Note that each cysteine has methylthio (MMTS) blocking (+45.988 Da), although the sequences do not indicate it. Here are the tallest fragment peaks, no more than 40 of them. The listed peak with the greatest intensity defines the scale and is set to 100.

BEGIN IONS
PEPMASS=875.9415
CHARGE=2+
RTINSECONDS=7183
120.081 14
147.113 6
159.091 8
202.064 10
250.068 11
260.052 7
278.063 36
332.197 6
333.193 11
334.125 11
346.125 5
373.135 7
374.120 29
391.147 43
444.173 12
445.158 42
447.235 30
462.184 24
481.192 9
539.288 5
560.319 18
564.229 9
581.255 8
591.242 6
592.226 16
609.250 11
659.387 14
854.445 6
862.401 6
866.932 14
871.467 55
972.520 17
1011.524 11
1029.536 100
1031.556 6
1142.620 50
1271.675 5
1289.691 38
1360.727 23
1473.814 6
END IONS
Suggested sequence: QCLAFLGTPDVINWK
Estimated confidence: 99%
Modified residues: only the fixed ones
Precursor mass error: +5.8 ppm
Matched intensity: 95%
Protein match: Glycine N-acyltransferase-like protein (Glyatl1, B1H250)
Precursor neutral mass: 1749.868 Da
Residues the ladder does not order: Q1-C2, P9-D10
Peak assignments:
m/z 147.113: y1
m/z 333.193: y2
m/z 447.235: y3
m/z 560.319: y4
m/z 659.387: y5
m/z 871.467: y7
m/z 972.520: y8
m/z 1029.536: y9
m/z 1142.620: y10
m/z 1289.691: y11
m/z 1360.727: y12
m/z 1473.814: y13
m/z 278.063: b2
m/z 391.147: b3
m/z 462.184: b4
m/z 609.250: b5
m/z 854.445: y7-NH3
m/z 1011.524: y9-H2O
m/z 1271.675: y11-H2O
m/z 260.052: b2-H2O
m/z 373.135: b3-H2O
m/z 374.120: b3-NH3
m/z 444.173: b4-H2O
m/z 445.158: b4-NH3
m/z 591.242: b5-H2O
m/z 592.226: b5-NH3
m/z 862.401: b8-H2O
m/z 250.068: a2
m/z 581.255: a5
m/z 866.932: precursor-H2O^2+
m/z 332.197: int. LAF
m/z 334.125: int. CLA
m/z 481.192: int. CLAF
m/z 120.081: imm(F)
m/z 159.091: imm(W)

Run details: Taxonomy: Rattus norvegicus. Proteins were proteolysed with trypsin. Instrument used: Orbitrap Exploris 480. Fragmentation used: HCD.